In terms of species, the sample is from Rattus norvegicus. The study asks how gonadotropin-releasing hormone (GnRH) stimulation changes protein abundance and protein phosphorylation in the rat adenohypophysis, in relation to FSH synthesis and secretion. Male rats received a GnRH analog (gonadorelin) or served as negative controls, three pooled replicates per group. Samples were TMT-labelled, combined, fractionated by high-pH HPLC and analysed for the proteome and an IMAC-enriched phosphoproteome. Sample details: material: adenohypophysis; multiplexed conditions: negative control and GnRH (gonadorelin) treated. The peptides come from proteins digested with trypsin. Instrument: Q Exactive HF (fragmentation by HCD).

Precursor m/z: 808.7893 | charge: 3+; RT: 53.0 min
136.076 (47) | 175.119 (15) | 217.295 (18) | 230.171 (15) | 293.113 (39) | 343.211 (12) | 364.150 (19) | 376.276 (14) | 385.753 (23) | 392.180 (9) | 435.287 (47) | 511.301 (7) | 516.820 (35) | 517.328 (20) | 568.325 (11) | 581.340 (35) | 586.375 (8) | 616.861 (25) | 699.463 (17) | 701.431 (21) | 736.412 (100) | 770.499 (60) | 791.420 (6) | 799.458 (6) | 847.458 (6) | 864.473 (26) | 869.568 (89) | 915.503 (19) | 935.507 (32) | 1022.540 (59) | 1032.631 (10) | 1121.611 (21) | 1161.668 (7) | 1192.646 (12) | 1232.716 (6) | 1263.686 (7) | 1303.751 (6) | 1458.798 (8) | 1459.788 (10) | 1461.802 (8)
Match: [TMT6plex]-IGSVLAVYEAAVSAQPAGPAPAR - 0.99
Error: +3.5 ppm
Matched intensity: 68%
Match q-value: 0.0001
Source protein: RNA polymerase II subunit A C-terminal domain phosphatase (Ctdp1, A0A0G2K0J7)
Location: 102-124
Protein's organism: Rattus norvegicus
Observed mass: 2423.346 Da
Order not shown by the fragments: I1-V4, P16-A17, P19-A20, P21-A22
Marked peaks: Y immonium (136.076) | y1 (175.119) | intact tag (230.171) | int YE (293.113) | y3 (343.211) | int YEA (364.150) | int VYE (392.180) | y5 (511.301) | y6 (568.325) | b4 (586.375) | b5 (699.463) | y8 (736.412) | b6 (770.499) | y9 (864.473) | b7 (869.568) | y10 (935.507) | y11 (1022.540) | b8 (1032.631) | y12 (1121.611) | b9 (1161.668) | y13 (1192.646) | b10 (1232.716) | y14 (1263.686) | b11 (1303.751)